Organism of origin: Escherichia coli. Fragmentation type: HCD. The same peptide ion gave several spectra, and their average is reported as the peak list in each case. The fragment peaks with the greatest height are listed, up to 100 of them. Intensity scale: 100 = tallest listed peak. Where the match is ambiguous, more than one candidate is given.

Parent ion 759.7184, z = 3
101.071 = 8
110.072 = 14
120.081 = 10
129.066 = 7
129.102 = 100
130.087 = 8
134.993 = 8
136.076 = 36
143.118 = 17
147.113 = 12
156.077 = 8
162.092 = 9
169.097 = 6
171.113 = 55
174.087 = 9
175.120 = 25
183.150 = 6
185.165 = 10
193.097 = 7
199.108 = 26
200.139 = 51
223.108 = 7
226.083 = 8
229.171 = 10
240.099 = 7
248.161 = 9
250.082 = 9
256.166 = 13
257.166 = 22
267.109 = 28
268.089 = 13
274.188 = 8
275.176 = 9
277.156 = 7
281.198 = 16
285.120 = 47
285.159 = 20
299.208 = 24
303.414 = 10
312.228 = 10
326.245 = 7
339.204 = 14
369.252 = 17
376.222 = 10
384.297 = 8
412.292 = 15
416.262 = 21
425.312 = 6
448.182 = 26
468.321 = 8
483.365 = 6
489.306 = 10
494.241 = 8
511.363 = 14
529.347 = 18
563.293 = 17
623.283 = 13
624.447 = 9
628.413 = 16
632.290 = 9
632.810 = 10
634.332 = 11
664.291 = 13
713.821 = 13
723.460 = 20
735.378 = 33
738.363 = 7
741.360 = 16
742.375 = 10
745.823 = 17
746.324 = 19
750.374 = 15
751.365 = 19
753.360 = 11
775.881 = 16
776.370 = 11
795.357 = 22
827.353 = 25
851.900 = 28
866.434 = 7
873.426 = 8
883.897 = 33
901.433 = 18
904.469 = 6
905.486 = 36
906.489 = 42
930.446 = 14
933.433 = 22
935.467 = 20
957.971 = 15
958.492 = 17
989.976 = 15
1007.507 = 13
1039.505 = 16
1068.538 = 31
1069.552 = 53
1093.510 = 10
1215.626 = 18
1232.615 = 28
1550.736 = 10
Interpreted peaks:
imm(H): 110.07
imm(Y): 136.08
y1: 175.12
b2: 200.14
b3-18: 281.20
b3: 299.21
VLV internal: 312.23
LVL internal: 326.25
VLY internal: 376.22
a4: 384.30
b4: 412.29
VLVL internal: 425.31
a5: 483.37
LVLY internal: 489.31
y4: 494.24
b5: 511.36
y5: 623.28
b6: 624.45
y11-64^2: 632.29
y11^2: 664.29
y12-64^2: 713.82
y12^2: 745.82
y12^2 iso1: 746.32
y13-64^2: 795.36
y13^2: 827.35
y14-64^2: 851.90
y7: 873.43
y14^2: 883.90
y15-64^2: 901.43
y8: 930.45
y15^2: 933.43
y16-64^2: 957.97
y16^2: 989.98
y17-64^2: 1007.51
y17^2: 1039.51
y9: 1093.51
Candidate: AKVLVLYYSM[+15.9949]YGHIETM[+15.9949]AR
Confidence: very strong, 99%
Mods: oxidation on M10 and oxidation on M17; Chemical formula: C103H161N25O29S2; Calculated monoisotopic mass: 2276.1333 Da; Cleavages seen: 13 of 18; Protein match: NAD(P)H dehydrogenase (quinone) (wrbA, P0A8G6); Location: 2-20; Order not fixed by the main ion series: A1-K2, S9-M10, H13-I14, T16-A18